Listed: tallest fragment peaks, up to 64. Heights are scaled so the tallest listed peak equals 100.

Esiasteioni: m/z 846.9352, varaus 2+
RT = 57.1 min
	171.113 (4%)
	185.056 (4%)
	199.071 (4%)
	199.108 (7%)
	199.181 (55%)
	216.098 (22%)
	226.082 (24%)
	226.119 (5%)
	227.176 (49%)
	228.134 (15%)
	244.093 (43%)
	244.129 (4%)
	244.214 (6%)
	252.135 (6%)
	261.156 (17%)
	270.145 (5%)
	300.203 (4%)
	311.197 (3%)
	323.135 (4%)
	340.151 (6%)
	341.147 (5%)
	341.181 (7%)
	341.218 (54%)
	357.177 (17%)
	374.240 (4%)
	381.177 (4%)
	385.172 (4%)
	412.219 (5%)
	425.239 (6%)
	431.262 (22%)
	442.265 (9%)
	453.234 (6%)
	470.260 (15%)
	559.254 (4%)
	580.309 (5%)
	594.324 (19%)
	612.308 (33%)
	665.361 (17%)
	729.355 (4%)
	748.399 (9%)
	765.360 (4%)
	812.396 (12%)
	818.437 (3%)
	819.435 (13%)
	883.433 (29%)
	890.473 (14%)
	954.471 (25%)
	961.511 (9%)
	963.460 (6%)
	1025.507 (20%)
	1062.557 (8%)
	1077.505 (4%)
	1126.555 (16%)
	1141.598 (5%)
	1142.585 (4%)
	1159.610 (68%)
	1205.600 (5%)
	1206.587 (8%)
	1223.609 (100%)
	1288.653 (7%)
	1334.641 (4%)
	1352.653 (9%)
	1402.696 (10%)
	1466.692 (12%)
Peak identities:
y2	261.16
y3	374.24
y4	431.26
y5	594.32
y6	665.36
y7	812.40
y8	883.43
y9	954.47
y10	1025.51
y11	1126.56
y12	1223.61
y12++	612.31
y13	1352.65
y14	1466.69
b2	227.18
b3	341.22
b4	470.26
y2-NH3	244.13
y7-CH4SO	748.40
y8-CH4SO	819.44
y9-CH4SO	890.47
y10-CH4SO	961.51
y11-CH4SO	1062.56
y12-CH4SO	1159.61
y12-H2O	1205.60
y12-NH3	1206.59
y12-CH4SO++	580.31
y13-CH4SO	1288.65
y13-H2O	1334.64
y14-CH4SO	1402.70
b4-NH3	453.23
a2	199.18
a4	442.27
internal-GL	171.11
internal-PT	199.11
internal-NE-CO	216.10
internal-NE-H2O	226.08
internal-LN	228.13
internal-NE	244.09
internal-PTA-H2O	252.14
internal-PTA	270.15
internal-NEP-H2O	323.14
internal-NEP	341.15
internal-PTAA	341.18
internal-LNE	357.18
internal-PTAAA	412.22
internal-PTAAAM[Oxidation]	559.25
Best candidate: ILNEPTAAAM[Oxidation]AYGLNK
Certainty: 99%
Modified residues: oxidation on M10
Error: +0.3 ppm
Explained intensity: 92%
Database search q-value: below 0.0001
Order not shown by the fragments: N15-K16

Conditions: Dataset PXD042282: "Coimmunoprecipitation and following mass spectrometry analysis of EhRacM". The material is from Entamoeba histolytica HM-1:IMSS. Experimental condition: strain: HM-1:IMSS; material: trophozoites; genotype: HA-EhRacM overexpression; treatment: DSP crosslinking; medium: BIS medium; extract: anti-HA co-immunoprecipitation eluate. The peptides result from digestion with trypsin. The mass spectrometer used for acquisition was Orbitrap Fusion Lumos.